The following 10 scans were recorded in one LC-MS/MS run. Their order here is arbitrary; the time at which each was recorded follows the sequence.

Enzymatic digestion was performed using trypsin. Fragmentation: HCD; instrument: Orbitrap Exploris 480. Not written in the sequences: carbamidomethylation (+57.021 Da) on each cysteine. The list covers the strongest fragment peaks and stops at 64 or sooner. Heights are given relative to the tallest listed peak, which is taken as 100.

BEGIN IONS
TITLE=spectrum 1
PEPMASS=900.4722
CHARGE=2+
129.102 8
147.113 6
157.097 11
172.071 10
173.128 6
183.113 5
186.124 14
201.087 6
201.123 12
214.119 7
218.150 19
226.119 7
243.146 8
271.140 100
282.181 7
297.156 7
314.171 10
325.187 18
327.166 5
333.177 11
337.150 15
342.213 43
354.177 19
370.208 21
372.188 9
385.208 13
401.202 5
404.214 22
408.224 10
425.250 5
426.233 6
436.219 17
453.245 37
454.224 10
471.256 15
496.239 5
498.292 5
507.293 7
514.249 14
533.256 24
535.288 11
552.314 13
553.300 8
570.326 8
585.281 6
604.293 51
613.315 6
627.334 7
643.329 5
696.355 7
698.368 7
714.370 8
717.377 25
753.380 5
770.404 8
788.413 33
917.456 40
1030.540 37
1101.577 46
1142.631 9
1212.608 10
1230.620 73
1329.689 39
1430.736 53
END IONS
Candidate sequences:
#1 VGNVTVEALEAIAEADAK, probability 99%
Annotated peaks:
mz,ion
271.140,b3
1230.620,y12
1430.736,y14
604.293,y6
1101.577,y11
342.213,a4
917.456,y9
1329.689,y13
453.245,b5-H2O
1030.540,y10
788.413,y8
717.377,y7
533.256,y5
404.214,y4
370.208,b4
218.150,y2
471.256,b5
186.124,internal-NV-CO
552.314,b6-H2O
385.208,internal-ALEA
201.123,y2-NH3
333.177,y3
157.097,b2
172.071,internal-GN
314.171,internal-EAL
454.224,b5-NH3
1212.608,y12-H2O
372.188,internal-GNVT
553.300,b6-NH3
129.102,a2
770.404,b8
570.326,b6
243.146,a3
214.119,internal-NV
201.087,internal-EA
147.113,y1
401.202,internal-TVEA
753.380,b8-NH3
RT: 72.4 min

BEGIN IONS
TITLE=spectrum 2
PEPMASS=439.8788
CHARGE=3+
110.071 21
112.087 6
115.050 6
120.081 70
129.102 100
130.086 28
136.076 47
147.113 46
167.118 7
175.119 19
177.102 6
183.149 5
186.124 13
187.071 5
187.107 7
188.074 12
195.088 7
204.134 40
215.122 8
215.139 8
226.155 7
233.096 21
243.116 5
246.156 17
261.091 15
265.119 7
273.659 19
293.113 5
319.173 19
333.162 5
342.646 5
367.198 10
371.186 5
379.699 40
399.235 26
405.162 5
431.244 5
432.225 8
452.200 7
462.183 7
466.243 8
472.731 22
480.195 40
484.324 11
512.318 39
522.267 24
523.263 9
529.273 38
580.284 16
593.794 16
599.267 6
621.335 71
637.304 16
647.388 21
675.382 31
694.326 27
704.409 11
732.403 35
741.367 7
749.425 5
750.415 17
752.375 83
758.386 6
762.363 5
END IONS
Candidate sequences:
#1 MELGEPDASGRR, probability 99%
Annotated peaks:
mz,ion
379.699,y7^2+
529.273,y10^2+
472.731,y9^2+
233.096,a2
273.659,y5^2+
175.119,y1
593.794,y11^2+
261.091,b2
741.367,y7-NH3
758.386,y7
112.087,R-NH3 immonium
371.186,y7-NH3^2+
Probable second peptide in the scan: HGGGGGGFGGGGFGSR/3 at m/z 440.87, with b2 195.088, y3 319.173, y4 466.243, b7 480.195, y5 523.263, y6 580.284, y7 637.304, y8 694.326
RT: 41.7 min

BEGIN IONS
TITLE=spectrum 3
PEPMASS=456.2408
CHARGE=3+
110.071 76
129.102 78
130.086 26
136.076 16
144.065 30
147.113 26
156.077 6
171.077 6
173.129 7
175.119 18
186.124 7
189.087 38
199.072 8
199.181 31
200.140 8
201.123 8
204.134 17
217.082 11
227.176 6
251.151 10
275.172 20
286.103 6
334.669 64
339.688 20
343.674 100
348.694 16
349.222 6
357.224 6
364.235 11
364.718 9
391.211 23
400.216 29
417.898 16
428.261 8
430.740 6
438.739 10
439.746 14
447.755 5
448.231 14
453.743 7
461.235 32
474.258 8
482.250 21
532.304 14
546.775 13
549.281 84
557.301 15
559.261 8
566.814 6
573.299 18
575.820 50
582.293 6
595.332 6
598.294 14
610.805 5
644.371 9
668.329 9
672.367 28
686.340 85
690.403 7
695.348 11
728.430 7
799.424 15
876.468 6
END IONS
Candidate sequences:
#1 DTSLRVPHGEAGK, probability 99%
Annotated peaks:
mz,ion
129.102,y1-H2O
110.071,H immonium
575.820,y11^2+
189.087,a2
461.235,y5
672.367,b6
130.086,y1-NH3
147.113,y1
391.211,internal-VPHG
482.250,b9^2+
275.172,y3
573.299,b5
204.134,y2
417.898,y12^3+
532.304,y10^2+
598.294,y6
546.775,b10^2+
695.348,y7
217.082,b2
644.371,a6
199.072,b2-H2O
453.743,b8^2+
186.124,y2-H2O
582.293,b11^2+
286.103,b3-H2O
357.224,internal-SLR
566.814,y11-H2O^2+
610.805,b12^2+
Probable second peptide in the scan: ILHTCIR/2 at m/z 456.76, with y1 175.119, b2 227.176, b3 364.235, y3 448.231, y4 549.281, y5 686.340, y6 799.424
RT: 39.2 min

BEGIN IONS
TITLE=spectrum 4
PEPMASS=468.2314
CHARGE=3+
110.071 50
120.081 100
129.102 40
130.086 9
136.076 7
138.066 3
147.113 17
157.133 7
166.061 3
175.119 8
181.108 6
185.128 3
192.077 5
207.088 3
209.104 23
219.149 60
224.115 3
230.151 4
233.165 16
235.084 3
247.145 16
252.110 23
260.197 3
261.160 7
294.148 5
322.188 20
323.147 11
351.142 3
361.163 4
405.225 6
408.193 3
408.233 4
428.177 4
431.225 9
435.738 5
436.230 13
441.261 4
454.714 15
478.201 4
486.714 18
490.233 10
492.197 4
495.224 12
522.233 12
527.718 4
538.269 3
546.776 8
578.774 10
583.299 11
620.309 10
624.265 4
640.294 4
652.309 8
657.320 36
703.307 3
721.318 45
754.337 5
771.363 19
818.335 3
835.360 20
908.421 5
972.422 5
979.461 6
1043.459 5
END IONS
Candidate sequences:
#1 VFIAHNPESNM(+15.99)K, probability 99%
Annotated peaks:
mz,ion
120.081,F immonium
219.149,a2
110.071,H immonium
721.318,y6
129.102,y1-H2O
657.320,y6-CH4SO
209.104,internal-AH
252.110,internal-HN
835.360,y7
322.188,internal-IAH
771.363,y7-CH4SO
486.714,y8^2+
147.113,y1
233.165,internal-FI-CO
247.145,b2
454.714,y8-CH4SO^2+
436.230,internal-IAHN
522.233,y9^2+
495.224,y4
323.147,internal-AHN
490.233,y9-CH4SO^2+
578.774,y10^2+
620.309,y11-CH4SO^2+
431.225,y4-CH4SO
130.086,y1-NH3
652.309,y11^2+
546.776,y10-CH4SO^2+
261.160,internal-FI
157.133,internal-IA-CO
979.461,y9-CH4SO
181.108,internal-AH-CO
294.148,y2
972.422,y8
908.421,y8-CH4SO
1043.459,y9
361.163,y6^2+
624.265,y5
230.151,y2-CH4SO
478.201,y4-NH3
428.177,internal-NPES
408.193,y3
185.128,internal-IA
703.307,y6-H2O
818.335,y7-NH3
224.115,internal-HN-CO
RT: 40.5 min

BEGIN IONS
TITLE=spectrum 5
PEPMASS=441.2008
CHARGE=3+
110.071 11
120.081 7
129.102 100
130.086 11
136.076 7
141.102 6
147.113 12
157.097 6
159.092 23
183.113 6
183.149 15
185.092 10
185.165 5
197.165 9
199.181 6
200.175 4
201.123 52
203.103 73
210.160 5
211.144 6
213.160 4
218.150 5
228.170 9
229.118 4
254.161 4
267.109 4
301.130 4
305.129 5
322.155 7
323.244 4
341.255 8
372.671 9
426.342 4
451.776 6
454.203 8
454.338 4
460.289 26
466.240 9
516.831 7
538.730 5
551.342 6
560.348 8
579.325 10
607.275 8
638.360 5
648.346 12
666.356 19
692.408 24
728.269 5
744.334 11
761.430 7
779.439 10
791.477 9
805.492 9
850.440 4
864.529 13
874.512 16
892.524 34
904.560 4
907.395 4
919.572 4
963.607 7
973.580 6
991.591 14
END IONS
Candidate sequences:
#1 DLWYHEEMAK, probability 99%
Annotated peaks:
mz,ion
129.102,y1-H2O
201.123,a2
159.092,W immonium
147.113,y1
744.334,y6
110.071,H immonium
130.086,y1-NH3
372.671,y6^2+
607.275,y5
454.203,y7^2+
136.076,Y immonium
218.150,y2
538.730,y8-NH3^2+
907.395,y7
229.118,b2
RT: 53.6 min

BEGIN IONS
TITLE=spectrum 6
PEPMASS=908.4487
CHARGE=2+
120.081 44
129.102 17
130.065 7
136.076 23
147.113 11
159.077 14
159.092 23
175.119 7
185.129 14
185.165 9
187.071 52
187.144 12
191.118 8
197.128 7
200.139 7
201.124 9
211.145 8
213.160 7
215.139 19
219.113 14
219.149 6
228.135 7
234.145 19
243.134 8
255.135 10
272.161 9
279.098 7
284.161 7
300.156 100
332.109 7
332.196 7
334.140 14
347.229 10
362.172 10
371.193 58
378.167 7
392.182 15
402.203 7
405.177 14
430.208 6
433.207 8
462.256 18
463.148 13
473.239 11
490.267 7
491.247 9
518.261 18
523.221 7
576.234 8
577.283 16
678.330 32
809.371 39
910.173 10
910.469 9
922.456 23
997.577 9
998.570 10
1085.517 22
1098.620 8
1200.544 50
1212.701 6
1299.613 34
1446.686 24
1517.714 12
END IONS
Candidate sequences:
#1 DALAFVDYLMTNDISK, probability 99%
Annotated peaks:
mz,ion
300.156,b3
371.193,b4
187.071,b2
120.081,F immonium
136.076,Y immonium
234.145,y2
462.256,y4
518.261,b5
129.102,y1-H2O
392.182,internal-DYL
159.077,a2
147.113,y1
347.229,y3
362.172,internal-FVD
272.161,a3
491.247,internal-VDYL
433.207,internal-AFVD
490.267,a5
332.196,internal-LAF
378.167,internal-VDY
523.221,internal-DYLM
RT: 78.4 min

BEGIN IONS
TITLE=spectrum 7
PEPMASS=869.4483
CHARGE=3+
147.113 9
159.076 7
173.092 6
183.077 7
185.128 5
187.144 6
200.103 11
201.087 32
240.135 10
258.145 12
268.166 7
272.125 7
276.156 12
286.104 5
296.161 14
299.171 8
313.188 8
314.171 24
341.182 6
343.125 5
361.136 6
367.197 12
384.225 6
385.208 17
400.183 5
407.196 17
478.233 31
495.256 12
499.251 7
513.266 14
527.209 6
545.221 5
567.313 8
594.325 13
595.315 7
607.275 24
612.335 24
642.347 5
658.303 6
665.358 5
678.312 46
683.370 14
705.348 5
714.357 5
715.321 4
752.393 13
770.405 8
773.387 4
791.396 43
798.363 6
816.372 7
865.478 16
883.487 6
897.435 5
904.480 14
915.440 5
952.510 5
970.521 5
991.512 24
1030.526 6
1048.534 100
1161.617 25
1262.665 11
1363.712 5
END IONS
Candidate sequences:
#1 EAIAQVASISASDTTIGSLIAEAMEK, probability 99%
Annotated peaks:
mz,ion
1048.534,y10
678.312,y6
791.396,y7
201.087,b2
478.233,y4
1161.617,y11
612.335,b6
314.171,b3
607.275,y5
991.512,y9
407.196,y3
385.208,b4
865.478,b9-H2O
683.370,b7
513.266,b5
904.480,y8
296.161,b3-H2O
594.325,b6-H2O
752.393,b8-H2O
258.145,y2-H2O
276.156,y2
367.197,b4-H2O
495.256,b5-H2O
200.103,internal-AQ
1262.665,y12
147.113,y1
313.188,internal-IAQ
770.405,b8
299.171,internal-AQV
159.076,internal-AS
183.077,b2-H2O
272.125,internal-AEA
883.487,b9
1030.526,y10-H2O
384.225,internal-AIAQ
361.136,internal-SASD
173.092,a2
952.510,b10-H2O
1363.712,y13
185.128,internal-AI
665.358,b7-H2O
970.521,b10
773.387,y7-H2O
RT: 77.5 min

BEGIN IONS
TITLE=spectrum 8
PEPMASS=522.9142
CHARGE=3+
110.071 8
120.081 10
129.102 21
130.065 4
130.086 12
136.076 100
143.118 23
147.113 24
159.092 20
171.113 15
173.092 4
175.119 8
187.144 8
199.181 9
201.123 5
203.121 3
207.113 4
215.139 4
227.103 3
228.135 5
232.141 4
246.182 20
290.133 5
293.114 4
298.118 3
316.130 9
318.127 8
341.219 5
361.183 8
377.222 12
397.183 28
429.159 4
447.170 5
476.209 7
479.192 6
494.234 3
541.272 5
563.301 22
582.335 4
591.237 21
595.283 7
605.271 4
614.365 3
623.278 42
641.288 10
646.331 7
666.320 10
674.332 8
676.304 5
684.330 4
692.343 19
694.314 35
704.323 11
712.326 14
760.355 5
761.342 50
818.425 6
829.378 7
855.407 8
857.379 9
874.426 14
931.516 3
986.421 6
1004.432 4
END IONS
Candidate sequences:
#1 EERPEAYEWMVK, probability 99%
Annotated peaks:
mz,ion
136.076,Y immonium
623.278,b5-H2O
694.314,b6-H2O
397.183,b3-H2O
147.113,y1
563.301,y4
129.102,y1-H2O
246.182,y2
159.092,W immonium
692.343,y5
712.326,b6
377.222,y3
130.086,y1-NH3
641.288,b5
316.130,internal-EW
857.379,b7-H2O
674.332,y5-H2O
855.407,y6
318.127,internal-WM
986.421,b8-H2O
479.192,internal-YEW
447.170,internal-EWM
290.133,internal-WM-CO
429.159,internal-EWM-H2O
1004.432,b8
684.330,a6
293.114,internal-YE
298.118,internal-EW-H2O
494.234,b4-H2O
227.103,internal-PE
RT: 55.9 min

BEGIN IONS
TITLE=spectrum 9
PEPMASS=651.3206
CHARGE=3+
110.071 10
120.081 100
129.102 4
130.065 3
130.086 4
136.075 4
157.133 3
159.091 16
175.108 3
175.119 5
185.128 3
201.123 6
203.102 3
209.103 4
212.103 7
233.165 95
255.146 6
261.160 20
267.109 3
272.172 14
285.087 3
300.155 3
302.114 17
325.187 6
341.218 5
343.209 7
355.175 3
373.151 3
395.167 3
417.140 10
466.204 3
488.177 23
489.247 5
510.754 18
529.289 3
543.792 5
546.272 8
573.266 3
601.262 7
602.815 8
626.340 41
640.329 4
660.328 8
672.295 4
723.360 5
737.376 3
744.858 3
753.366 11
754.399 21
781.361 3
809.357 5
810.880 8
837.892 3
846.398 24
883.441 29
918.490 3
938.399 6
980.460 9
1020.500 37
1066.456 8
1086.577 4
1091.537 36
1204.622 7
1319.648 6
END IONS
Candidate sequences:
#1 FIADWDIAHEQPWAPR, probability 99%
Annotated peaks:
mz,ion
120.081,F immonium
233.165,a2
626.340,y5
1020.500,y8
1091.537,y9
883.441,y7
846.398,y14^2+
488.177,internal-ADWD
754.399,y6
261.160,b2
510.754,y8^2+
302.114,internal-DW
159.091,W immonium
272.172,y2
753.366,y12^2+
417.140,internal-DWD
110.071,H immonium
660.328,y11^2+
546.272,y9^2+
810.880,y13^2+
602.815,y10^2+
343.209,y3
1204.622,y10
255.146,y2-NH3
1319.648,y11
175.119,y1
209.103,internal-AH
373.151,internal-ADW
529.289,y4
737.376,y6-NH3
267.109,internal-HE
157.133,internal-IA-CO
395.167,internal-HEQ
744.858,y12-NH3^2+
466.204,internal-AHEQ
837.892,y14-NH3^2+
185.128,internal-IA
300.155,internal-IAD
355.175,internal-PWA
RT: 65.9 min

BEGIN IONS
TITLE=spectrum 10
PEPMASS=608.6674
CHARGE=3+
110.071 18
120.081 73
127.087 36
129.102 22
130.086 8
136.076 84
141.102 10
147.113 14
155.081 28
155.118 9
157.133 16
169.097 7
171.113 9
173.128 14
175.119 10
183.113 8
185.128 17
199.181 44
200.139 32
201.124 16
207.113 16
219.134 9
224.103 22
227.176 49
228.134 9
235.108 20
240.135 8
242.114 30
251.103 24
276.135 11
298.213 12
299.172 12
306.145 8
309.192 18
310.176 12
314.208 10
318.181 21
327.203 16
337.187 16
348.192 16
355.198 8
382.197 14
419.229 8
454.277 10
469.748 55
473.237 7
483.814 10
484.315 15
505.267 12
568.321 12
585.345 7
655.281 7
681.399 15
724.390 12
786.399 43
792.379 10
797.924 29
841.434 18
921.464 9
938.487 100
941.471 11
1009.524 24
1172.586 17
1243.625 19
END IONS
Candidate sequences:
#1 GPSIIIAYAPCINHGLK, probability 99%
Annotated peaks:
mz,ion
938.487,y8
136.076,Y immonium
469.748,y8^2+
227.176,internal-II
199.181,internal-II-CO
127.087,a2
200.139,internal-IN-CO
242.114,b3
155.081,b2
1009.524,y9
224.103,b3-H2O
129.102,y1-H2O
235.108,internal-AY
1243.625,y11
110.071,H immonium
841.434,y7
185.128,internal-IA
1172.586,y10
207.113,internal-AY-CO
337.187,b4-H2O
327.203,a4
157.133,internal-IA-CO
201.124,internal-SI
348.192,internal-IAY
681.399,y6
147.113,y1
173.128,internal-SI-CO
505.267,y9^2+
568.321,y5
298.213,internal-IIA
141.102,internal-AP-CO
454.277,y4
314.208,internal-SII
921.464,y8-NH3
171.113,internal-GL
228.134,internal-IN
306.145,internal-AYA
419.229,internal-IAYA
183.113,internal-SI-H2O
355.198,b4
130.086,y1-NH3
169.097,internal-AP
RT: 62.9 min